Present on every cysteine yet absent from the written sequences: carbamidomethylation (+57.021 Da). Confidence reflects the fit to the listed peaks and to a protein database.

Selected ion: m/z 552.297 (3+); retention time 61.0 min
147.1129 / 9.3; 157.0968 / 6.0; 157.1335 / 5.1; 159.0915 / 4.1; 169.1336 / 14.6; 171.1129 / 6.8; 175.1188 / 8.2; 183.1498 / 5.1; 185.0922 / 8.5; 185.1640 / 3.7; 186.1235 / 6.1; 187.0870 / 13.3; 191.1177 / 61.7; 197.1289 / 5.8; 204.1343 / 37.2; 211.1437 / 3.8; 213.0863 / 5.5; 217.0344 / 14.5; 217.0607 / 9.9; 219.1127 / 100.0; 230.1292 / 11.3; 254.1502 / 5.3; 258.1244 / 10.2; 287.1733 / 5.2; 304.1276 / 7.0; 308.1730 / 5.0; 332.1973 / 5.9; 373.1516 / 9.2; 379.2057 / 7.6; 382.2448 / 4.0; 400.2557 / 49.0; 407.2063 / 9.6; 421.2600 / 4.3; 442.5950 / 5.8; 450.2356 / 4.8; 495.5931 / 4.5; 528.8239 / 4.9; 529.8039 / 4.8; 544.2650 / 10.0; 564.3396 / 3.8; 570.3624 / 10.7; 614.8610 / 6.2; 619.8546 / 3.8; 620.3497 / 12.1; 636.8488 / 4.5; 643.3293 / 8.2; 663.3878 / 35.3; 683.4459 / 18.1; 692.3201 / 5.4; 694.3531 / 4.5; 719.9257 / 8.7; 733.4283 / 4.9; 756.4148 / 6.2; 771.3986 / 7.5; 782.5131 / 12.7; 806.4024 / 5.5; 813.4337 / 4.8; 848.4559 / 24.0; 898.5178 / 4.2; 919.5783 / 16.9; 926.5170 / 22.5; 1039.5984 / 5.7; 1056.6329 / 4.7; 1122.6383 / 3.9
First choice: LGPDDVSVDIEAIRR, probability 90%
PTMs: none; Chemical formula: C70H119N21O25; Share of listed intensity explained: 5%; Bonds covered: 5 of 14; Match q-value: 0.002; Source protein: Ubiquitin-protein ligase E3A (UBE3A, A4IFN7); Order taken from the database: P3-D4, D5-V6, S7-R14
Interpreted peaks:
- 175.12: y1
- 771.40: y14²⁺
- 171.11: b2
- 529.80: y9²⁺
- 636.85: y11²⁺
- 495.59: y13³⁺
Probably mixed in: AWDIAVATMK/2 at m/z 553.29, with y1 147.11, b2 258.12, b3 373.15, y4 450.24, y7 733.43, y8 848.46

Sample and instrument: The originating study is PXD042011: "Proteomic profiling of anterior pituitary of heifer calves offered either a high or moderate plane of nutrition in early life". The material is from Bos taurus. Sample conditions: material: anterior pituitary; treatment: high plane of nutrition; time: 21 weeks of age. Proteins were subjected to digestion with trypsin. These are HCD spectra acquired on Q Exactive HF.